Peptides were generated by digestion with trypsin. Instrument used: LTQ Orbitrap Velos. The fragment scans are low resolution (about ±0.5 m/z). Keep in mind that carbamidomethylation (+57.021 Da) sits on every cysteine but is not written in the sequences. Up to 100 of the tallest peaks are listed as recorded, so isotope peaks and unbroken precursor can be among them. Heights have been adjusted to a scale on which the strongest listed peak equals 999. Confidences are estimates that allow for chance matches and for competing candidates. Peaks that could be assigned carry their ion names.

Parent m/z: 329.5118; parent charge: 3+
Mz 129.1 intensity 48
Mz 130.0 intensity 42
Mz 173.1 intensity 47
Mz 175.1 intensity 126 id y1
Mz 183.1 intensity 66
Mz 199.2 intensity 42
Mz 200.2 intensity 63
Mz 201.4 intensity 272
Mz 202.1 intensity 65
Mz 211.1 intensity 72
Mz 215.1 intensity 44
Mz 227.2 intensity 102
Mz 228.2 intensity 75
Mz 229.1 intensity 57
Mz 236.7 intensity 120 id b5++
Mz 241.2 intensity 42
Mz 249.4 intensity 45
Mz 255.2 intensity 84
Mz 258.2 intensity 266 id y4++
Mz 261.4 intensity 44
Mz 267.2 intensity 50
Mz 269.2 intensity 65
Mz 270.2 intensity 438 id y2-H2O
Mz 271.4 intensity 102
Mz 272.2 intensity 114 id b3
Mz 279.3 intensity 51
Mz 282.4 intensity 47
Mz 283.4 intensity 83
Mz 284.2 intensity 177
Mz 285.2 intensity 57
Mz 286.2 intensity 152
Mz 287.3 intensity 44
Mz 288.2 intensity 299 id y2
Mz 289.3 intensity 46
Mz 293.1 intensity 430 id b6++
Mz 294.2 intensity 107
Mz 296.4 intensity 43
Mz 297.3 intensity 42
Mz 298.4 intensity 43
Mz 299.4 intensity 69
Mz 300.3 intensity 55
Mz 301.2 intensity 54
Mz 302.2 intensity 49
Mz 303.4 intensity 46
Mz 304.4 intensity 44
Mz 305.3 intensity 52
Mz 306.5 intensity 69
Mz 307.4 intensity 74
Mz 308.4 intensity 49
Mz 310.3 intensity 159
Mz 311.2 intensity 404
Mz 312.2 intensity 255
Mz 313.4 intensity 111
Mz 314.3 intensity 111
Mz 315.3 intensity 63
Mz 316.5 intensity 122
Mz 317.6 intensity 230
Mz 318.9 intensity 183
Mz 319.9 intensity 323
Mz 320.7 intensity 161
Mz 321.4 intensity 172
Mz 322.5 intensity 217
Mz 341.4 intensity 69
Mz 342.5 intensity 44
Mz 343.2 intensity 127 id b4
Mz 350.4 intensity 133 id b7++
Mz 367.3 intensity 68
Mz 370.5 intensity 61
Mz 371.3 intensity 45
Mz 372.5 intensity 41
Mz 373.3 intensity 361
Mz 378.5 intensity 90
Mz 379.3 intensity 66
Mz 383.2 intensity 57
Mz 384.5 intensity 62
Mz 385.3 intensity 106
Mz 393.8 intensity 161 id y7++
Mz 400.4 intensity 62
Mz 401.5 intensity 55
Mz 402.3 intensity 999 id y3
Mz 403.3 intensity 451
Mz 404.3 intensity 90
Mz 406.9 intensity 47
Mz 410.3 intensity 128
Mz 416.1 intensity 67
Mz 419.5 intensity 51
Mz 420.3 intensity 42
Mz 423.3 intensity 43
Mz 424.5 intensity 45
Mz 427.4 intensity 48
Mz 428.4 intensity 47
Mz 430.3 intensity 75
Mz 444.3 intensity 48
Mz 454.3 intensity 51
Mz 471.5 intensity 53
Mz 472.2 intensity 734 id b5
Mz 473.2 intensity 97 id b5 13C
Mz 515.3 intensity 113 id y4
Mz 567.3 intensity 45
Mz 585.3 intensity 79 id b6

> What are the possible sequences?
- AEAAEINLR	0.99

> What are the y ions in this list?
y1, y2, y3, y4 and y7.